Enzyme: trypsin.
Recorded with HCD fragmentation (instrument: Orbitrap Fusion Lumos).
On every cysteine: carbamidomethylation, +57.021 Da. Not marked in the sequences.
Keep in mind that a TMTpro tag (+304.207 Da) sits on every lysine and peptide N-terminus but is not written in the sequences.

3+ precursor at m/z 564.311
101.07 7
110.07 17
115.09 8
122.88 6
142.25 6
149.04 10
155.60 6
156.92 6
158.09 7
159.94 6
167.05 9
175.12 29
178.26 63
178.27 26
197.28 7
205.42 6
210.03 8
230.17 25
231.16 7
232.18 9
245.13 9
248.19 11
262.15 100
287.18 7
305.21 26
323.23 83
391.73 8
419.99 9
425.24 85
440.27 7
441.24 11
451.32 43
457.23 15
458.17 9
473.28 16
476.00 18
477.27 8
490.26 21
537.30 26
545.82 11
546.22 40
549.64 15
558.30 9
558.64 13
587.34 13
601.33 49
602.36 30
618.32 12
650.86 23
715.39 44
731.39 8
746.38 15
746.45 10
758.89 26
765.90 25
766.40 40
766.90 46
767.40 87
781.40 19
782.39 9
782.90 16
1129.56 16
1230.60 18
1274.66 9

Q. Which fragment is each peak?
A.
  101.07 immonium Q
  158.09 y1-NH3
  175.12 y1
  231.16 b1++
  245.13 y2-NH3
  262.15 y2
  305.21 whole tag
  473.28 b6++
  490.26 y4
  537.30 b7++
  558.30 parent-H2O+++
  558.64 parent-NH3+++
  601.33 b8++
  602.36 b3-NH3
  618.32 y5
  650.86 b9++
  715.39 b10++
  746.38 y6
  1129.56 y10
  1230.60 y11

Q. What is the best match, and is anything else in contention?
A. RTGPTQQQVESR - 99%

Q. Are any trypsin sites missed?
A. Total missed: 1 (after R1).

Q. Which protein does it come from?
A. MAPK regulated corepressor interacting protein 2 (Mcrip2, Q9CQB2), residues 16 to 27.